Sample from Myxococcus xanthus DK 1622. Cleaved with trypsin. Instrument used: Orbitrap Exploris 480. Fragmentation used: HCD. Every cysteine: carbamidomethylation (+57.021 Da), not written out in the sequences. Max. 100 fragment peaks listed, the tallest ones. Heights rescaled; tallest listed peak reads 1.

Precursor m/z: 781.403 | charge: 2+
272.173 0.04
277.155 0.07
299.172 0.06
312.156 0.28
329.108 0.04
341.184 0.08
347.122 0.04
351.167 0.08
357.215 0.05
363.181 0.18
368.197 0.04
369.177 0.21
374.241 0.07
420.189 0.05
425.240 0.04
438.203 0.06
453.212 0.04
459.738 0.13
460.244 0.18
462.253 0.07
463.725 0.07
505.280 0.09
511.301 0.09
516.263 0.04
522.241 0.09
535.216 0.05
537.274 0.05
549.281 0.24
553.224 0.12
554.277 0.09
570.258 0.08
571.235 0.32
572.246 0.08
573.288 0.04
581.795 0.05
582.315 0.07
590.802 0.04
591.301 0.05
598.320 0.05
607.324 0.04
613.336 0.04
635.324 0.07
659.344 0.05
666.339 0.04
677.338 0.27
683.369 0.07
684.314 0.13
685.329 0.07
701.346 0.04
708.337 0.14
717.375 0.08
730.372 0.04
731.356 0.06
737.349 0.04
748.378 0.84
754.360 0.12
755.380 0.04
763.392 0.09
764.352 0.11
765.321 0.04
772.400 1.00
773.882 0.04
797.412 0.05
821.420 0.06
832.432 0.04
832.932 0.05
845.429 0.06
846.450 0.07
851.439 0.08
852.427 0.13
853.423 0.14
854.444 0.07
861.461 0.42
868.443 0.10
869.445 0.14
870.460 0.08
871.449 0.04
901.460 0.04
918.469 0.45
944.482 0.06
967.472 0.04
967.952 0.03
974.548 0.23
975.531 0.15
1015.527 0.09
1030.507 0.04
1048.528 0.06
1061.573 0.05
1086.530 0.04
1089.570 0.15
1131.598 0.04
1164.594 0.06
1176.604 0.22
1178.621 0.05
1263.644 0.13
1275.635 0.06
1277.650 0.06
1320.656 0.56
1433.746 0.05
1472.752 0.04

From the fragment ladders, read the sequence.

A precursor at m/z 781.403 with charge 2+ means a neutral mass of 1560.791 Da.

y ions, from the C-terminus, starting at water plus a proton (19.018):
y(n) 363.181: +344.163 = an unresolved gap
y(n) 462.253: +99.072 = V
y(n) 549.281: +87.028 = S
y(n) 677.338: +128.057 = Q
y(n) 748.378: +71.040 = A
y(n) 861.461: +113.083 = L/I
y(n) 974.548: +113.087 = L/I
y(n) 1089.570: +115.022 = D
y(n) 1176.604: +87.034 = S
y(n) 1263.644: +87.040 = S
y(n) 1320.656: +57.012 = G
y(n) 1433.746: +113.090 = L/I
MH+ exceeds the last y ion by 128.05, corresponding to Q

Take a proton (1.007) as the start and read the b series from the N-terminus:
b(n) 299.172: +298.165 = an unresolved gap
b(n) 701.346: +402.174 = an unresolved gap

So far the sequence reads QLGSSDLLAQSV<gap 344.163>, with masses in place of the unread parts. L is written for L/I.

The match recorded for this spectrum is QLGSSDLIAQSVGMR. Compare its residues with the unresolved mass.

Gap 344.163 -> GMR (344.163)
Peptide mass: 1560.793 Da (calculated).

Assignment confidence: firm, 99%
What each peak is: b3 (299.172); internal GSSD (347.122); y3 (363.181); b4-H2O (368.197); b4-NH3 (369.177); y4 (462.253); y5 (549.281); b6-H2O (570.258); b6-NH3 (571.235); y6 (677.338); b7-NH3 (684.314); b7 (701.346); y14++ (717.375); y7-H2O (730.372); y7-NH3 (731.356); y7 (748.378); prec-H2O++ (772.400); b8-NH3 (797.412); y8 (861.461); b9-NH3 (868.443); y9 (974.548); y10 (1089.570); y11 (1176.604); y12 (1263.644); y13 (1320.656); y14 (1433.746)